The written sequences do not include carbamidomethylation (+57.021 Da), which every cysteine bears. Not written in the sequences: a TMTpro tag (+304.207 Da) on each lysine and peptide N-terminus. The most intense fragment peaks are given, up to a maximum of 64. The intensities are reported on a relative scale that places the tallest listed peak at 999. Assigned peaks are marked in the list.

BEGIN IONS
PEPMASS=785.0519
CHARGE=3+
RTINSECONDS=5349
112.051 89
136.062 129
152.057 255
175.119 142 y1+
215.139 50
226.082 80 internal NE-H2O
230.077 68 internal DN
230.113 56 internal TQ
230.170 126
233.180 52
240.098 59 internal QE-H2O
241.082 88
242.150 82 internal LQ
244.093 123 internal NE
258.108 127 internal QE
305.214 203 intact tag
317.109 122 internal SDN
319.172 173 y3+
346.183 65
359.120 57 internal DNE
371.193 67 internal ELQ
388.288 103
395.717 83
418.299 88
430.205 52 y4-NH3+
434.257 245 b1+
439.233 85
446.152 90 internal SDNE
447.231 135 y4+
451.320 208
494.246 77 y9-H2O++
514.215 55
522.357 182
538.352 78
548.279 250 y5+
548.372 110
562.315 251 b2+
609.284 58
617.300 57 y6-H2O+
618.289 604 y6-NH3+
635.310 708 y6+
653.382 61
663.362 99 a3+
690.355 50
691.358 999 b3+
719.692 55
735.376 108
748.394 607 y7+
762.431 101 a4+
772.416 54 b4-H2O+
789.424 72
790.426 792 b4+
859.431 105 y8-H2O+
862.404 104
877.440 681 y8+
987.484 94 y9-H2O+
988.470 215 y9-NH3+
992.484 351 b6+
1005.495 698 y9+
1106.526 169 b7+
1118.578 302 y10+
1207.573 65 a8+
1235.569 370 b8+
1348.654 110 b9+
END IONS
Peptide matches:
1) EQEVSDNELQELSTQGSR (confidence 0.99)
Mods: only the fixed ones; Formula: C89[13C]7H158N26[15N]2O40; Monoisotopic mass: 2352.1366 Da; Error: -1.1 ppm; Explained intensity: 80%; Backbone bonds with an ion: 15 of 17; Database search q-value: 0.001; Organism: Mus musculus; Neutral mass: 2352.134 Da; Peptide ends: one end was not made by the enzyme

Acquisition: Source species: Mus musculus. Experimental condition: material: pancreas tissue; extract: phosphopeptide enrichment (Fe-NTA). Cleavage enzyme: trypsin. Recorded with HCD fragmentation (instrument: Orbitrap Fusion Lumos).